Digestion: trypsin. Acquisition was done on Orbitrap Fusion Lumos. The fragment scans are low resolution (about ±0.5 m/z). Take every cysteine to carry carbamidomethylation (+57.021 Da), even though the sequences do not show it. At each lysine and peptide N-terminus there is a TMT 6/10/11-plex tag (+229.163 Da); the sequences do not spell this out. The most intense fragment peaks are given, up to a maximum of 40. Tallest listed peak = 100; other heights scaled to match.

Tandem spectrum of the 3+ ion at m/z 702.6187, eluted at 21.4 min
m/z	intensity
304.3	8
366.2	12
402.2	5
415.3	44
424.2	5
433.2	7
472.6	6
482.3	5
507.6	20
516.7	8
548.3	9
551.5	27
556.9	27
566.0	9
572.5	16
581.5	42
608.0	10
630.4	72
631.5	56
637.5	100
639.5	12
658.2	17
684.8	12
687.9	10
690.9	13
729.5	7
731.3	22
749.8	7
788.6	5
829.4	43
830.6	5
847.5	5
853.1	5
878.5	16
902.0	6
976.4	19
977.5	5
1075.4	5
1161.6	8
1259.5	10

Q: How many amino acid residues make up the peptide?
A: Length: 15 residues.

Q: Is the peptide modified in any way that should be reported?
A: Yes: phosphorylation on S3 and phosphorylation on S11.

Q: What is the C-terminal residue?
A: Arginine [R].

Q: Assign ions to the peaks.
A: y2 +ER 304.3 | y3 +E 433.2 | y4 +D 548.3 | y6 +NS(+79.97) 829.4 | y7 +F 976.4 | y8 +V 1075.4 | y10 +PS 1259.5 | y10++ 630.4 | y12++ +PT 729.5 | b2 +DH 482.3 | b5 +S(+79.97)PT 847.5 | b8++ +PSV 566.0 | b9++ +F 639.5 | b13++ 902.0 | y6-H3PO4++ 366.2 | y10-H3PO4 1161.6 | b7-H2O++ 507.6 | b8-H2O++ 556.9 | b12-H3PO4++ 788.6 | b13-H3PO4++ 853.1 | y6++ or y3-H2O 415.3 | y10-H3PO4++ or y9++ 581.5 | y6-H3PO4 or b11-H3PO4++ 731.3 | y6 M+1 830.6

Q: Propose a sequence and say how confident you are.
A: DHS(+79.97)PTPSVFNS(+79.97)DEER
Conf.: highly likely, 95%
Runners-up: none found

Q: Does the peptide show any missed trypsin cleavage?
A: It has none.